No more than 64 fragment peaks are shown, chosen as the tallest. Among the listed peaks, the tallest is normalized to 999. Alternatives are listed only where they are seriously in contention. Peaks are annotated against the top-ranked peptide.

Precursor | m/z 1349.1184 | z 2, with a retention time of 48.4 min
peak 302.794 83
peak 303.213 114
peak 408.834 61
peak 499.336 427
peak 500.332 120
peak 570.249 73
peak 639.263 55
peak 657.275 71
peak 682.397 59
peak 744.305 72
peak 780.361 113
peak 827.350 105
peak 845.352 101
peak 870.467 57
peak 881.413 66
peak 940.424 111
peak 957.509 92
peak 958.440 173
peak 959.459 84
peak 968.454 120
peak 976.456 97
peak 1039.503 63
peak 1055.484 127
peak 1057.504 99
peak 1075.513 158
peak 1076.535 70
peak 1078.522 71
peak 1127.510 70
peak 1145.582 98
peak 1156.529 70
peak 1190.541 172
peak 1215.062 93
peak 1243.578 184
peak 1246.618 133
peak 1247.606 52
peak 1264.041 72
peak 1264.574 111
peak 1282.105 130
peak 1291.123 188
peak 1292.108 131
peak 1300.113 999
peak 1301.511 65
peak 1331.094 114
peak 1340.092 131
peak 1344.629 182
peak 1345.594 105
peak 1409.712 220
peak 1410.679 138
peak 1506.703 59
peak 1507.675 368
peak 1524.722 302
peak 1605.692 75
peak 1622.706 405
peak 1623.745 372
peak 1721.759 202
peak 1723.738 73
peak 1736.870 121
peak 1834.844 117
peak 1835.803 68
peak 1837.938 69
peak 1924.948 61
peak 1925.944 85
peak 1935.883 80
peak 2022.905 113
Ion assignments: 303.21 (y2); 499.34 (y4); 780.36 (y7); 881.41 (y8); 968.45 (y9); 1055.48 (y10); 1156.53 (y11); 1243.58 (y12); 1344.63 (y13); 1507.68 (y14); 1622.71 (y15); 1721.76 (y16); 1834.84 (y17); 1935.88 (y18); 2022.91 (y19); 1127.51 (y22^2); 1264.04 (y25^2); 976.46 (b11); 1075.51 (b12); 1190.54 (b13); 682.40 (y7-98); 870.47 (y9-98); 957.51 (y10-98); 1145.58 (y12-98); 1246.62 (y13-98); 1409.71 (y14-98); 1524.72 (y15-98); 1605.69 (y15-17); 1736.87 (y17-98); 1837.94 (y18-98); 959.46 (y18-18^2); 1924.95 (y19-98); 1078.52 (y22-98^2); 1215.06 (y25-98^2); 570.25 (b7-18); 657.28 (b8-18); 744.31 (b9-18); 845.35 (b10-18); 958.44 (b11-18); 1057.50 (b12-18); 1300.11 (parent-98^2); 1340.09 (parent-18^2); 1925.94 (y19-98 iso1)
Top candidate: VAGSEGSSSTLVDYTSTSSTGGS[+79.9663]PVRK (98%)
Modified residues: phosphorylation on S23
Calculated monoisotopic mass: 2696.2178 Da
Precursor error: +1.6 ppm
Intensity explained: 74%
Backbone bonds with an ion: 17 of 26
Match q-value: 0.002
Protein: E3 ubiquitin-protein ligase RBBP6 (Rbbp6, P97868)

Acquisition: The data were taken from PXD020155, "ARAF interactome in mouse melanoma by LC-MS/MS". Derived from Mus musculus. Recorded for this sample: strain: NRAS-mutated mouse melanoma cells; material: cultured melanoma cells; medium: HAM F-12 with 10% fetal bovine serum; extract: anti-ARAF immunoprecipitation, on-bead tryptic digest. The proteins underwent trypsin digestion. For these measurements the instrument was Q Exactive HF-X and fragmentation was done by HCD.